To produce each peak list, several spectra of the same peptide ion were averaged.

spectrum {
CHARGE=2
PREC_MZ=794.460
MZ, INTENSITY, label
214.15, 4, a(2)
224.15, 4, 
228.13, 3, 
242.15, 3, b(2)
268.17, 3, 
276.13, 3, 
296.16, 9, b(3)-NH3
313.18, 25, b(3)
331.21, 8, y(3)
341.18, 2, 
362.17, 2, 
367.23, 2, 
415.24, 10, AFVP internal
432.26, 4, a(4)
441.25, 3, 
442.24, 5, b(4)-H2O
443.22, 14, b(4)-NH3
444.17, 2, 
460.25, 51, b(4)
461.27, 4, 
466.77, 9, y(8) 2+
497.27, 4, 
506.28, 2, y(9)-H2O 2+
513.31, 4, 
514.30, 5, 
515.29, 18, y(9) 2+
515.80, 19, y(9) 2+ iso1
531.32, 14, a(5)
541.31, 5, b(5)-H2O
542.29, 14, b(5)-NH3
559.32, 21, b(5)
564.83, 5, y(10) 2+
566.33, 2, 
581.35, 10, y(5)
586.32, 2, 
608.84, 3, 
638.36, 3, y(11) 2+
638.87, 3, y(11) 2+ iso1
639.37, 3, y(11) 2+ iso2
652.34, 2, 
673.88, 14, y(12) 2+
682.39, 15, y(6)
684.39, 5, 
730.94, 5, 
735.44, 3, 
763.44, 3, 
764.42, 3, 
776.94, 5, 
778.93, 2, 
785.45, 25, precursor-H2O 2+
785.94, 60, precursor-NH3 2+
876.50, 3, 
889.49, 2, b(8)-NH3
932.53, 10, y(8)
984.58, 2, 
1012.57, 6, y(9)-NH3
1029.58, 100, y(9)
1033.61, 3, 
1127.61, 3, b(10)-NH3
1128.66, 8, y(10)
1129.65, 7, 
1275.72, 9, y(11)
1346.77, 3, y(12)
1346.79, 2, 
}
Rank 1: QLAFVPHLTHLGVR
Assignment confidence: 0.99
Chemical formula: C74H118N22O17 | Share of listed intensity explained: 84% | Bonds covered: 8 of 13

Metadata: The sample is from Zea mays. Fragmentation technique: CID.